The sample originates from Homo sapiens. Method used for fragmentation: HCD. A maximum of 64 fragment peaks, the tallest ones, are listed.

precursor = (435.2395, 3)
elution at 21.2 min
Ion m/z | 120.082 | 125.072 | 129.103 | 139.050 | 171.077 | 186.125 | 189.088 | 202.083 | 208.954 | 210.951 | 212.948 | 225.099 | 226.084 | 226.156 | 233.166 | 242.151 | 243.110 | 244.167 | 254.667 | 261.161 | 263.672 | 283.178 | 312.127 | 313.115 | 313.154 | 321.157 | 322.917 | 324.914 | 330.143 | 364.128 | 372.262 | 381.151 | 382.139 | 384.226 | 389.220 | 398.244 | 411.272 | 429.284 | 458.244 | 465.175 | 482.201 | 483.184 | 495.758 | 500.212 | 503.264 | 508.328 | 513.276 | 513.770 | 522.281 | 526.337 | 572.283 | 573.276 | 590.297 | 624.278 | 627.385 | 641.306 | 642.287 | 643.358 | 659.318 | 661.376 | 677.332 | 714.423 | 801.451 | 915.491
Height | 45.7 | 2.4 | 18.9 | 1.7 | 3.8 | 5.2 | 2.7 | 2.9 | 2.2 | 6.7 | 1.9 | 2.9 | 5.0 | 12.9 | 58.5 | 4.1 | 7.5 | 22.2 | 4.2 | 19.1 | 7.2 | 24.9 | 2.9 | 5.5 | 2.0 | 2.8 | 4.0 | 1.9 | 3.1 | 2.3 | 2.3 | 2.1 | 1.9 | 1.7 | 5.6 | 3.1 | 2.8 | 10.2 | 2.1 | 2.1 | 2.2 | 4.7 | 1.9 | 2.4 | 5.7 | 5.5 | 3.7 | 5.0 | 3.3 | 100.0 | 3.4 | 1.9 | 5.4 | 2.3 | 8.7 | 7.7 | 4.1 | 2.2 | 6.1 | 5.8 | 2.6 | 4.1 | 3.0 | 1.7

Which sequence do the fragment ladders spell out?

The precursor has m/z 435.2395 and charge 3+, which gives a neutral mass of 1302.697 Da.

From the C-terminus, the y series, with water plus one proton (19.018) as its origin:
y2 244.167: +225.149 = a gap, perhaps K + P
y3 372.262: +128.095 = K
y4 429.284: +57.022 = G
y5 526.337: +97.053 = P
y6 627.385: +101.048 = T
y7 714.423: +87.038 = S
y8 801.451: +87.028 = S
y9 915.491: +114.040 = N
Spacing between the final y ion and MH+: 388.21 = a gap of unknown composition

b series from the N-terminal end, starting value H+ (1.007):
b2 261.161: +260.154 = a gap, perhaps F + L/I
b3 389.220: +128.059 = Q
b4 503.264: +114.044 = N
b5 590.297: +87.033 = S
b6 677.332: +87.035 = S

That gives (260.154 Da)QNSSTPGK(225.149 Da); these steps do not settle the rest.

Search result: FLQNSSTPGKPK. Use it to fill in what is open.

260.154: FL, 260.152 by calculation
225.149: PK, 225.148 by calculation
Total: 1302.693 Da calculated, 1302.697 Da from the precursor.

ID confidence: secure, 99%
Fragment assignments: 526.337 y5, 233.166 a2, 120.082 imm. F, 283.178 internal-PGK, 244.167 y2, 261.161 b2, 129.103 y1-H2O, 226.156 y2-H2O, 429.284 y4, 627.385 y6, 243.110 internal-QN, 263.672 y5 2+, 659.318 b6-H2O, 503.264 b4, 389.220 b3, 590.297 b5, 186.125 internal-GK, 513.770 y10-NH3 2+, 714.423 y7, 242.151 internal-LQ, 171.077 internal-ST-H2O, 513.276 y10-H2O 2+, 572.283 b5-H2O, 522.281 y10 2+, 330.143 internal-QNS, 801.451 y8, 202.083 internal-NS, 411.272 y4-H2O, 189.088 internal-ST, 677.332 b6, 372.262 y3, 573.276 b5-NH3, 384.226 internal-TPGK, 915.491 y9